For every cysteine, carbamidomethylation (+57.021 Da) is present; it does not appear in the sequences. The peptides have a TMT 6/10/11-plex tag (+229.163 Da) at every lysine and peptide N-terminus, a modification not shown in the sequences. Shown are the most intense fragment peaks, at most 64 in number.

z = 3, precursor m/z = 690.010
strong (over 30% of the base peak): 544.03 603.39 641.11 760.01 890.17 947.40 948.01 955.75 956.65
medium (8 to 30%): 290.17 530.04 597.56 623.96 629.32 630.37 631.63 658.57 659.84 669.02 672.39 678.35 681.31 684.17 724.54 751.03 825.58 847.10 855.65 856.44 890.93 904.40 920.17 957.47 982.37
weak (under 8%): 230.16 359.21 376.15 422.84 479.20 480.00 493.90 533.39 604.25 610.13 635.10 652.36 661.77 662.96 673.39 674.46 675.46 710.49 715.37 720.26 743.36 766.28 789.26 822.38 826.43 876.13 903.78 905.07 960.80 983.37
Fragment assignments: 290.17 = y2; 359.21 = b1; 422.84 = b4^2; 544.03 = b6^2; 623.96 = b7^2; 652.36 = b8^2; 681.31 = b9^2; 684.17 = precursor-H2O^3; 724.54 = b10^2; 751.03 = b11-H2O^2; 760.01 = b11^2; 822.38 = y8; 825.58 = b12^2; 855.65 = y14^2; 890.17 = b13^2; 947.40 = b14^2; 982.37 = y9; 983.37 = y9 M+1
Suggested sequence: EGAKLECGGSAMEDR (0.99)
Formula: C78[13C]8H144N22[15N]2O30S2
Monoisotopic mass: 2067.0131 Da
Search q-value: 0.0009
Protein match: Retinaldehyde dehydrogenase 3 (Aldh1a3, Q8K4D8)
Location: 375-389
Measured neutral mass: 2067.008 Da
Order not shown by the fragments: G2-K4, L5-E6

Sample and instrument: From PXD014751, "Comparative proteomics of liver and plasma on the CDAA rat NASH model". Sample from Rattus norvegicus. Recorded for this sample: strain: Han Wistar (RjHan:WI); time: 12 weeks on diet; diet: CDAA and CSAA animals mixed in one TMT plex. Cleaved with trypsin. Instrument used: Orbitrap Fusion Lumos. Fragmentation used: CID. Fragment m/z values are accurate only to about 0.5.